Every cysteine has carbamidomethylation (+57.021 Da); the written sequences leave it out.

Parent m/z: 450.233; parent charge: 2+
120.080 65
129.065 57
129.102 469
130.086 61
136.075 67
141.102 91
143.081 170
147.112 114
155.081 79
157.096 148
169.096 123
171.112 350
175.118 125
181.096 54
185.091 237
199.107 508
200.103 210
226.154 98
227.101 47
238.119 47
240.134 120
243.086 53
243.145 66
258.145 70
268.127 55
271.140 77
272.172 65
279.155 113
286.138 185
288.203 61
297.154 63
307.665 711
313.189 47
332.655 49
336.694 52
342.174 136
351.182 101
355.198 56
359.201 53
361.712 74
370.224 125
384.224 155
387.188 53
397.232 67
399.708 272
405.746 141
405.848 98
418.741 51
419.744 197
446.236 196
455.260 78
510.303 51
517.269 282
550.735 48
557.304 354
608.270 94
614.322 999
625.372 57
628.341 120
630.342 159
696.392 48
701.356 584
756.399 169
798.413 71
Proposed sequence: TPSPASSPR
ID confidence: very high
Modified residues: none | Formula: C37H62N12O14 | Calculated monoisotopic mass: 898.4508 Da | Explained intensity: 55% | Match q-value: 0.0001
Marked peaks: 141.10 (int. PA-CO) | 157.10 (int. PS-CO) | 169.10 (int. PA) | 171.11 (a2) | 175.12 (y1) | 181.10 (b2-H2O) | 185.09 (int. PS) | 199.11 (b2) | 258.15 (a3) | 268.13 (b3-H2O) | 272.17 (y2) | 286.14 (b3) | 307.67 (y6++) | 342.17 (y3-NH3) | 351.18 (y7++) | 359.20 (y3) | 399.71 (y8++) | 446.24 (y4) | 517.27 (y5) | 614.32 (y6) | 701.36 (y7) | 798.41 (y8)

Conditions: Sample source (organism): Caenorhabditis elegans. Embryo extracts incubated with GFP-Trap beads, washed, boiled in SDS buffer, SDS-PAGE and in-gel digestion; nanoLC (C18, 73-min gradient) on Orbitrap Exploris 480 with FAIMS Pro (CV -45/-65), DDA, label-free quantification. Sample details: material: embryos; treatment: heat stress (26 °C); extract: GFP-Trap immunoprecipitation. Cleaved with trypsin. The peptide ions were fragmented by HCD; the mass spectrometer was Orbitrap Exploris 480.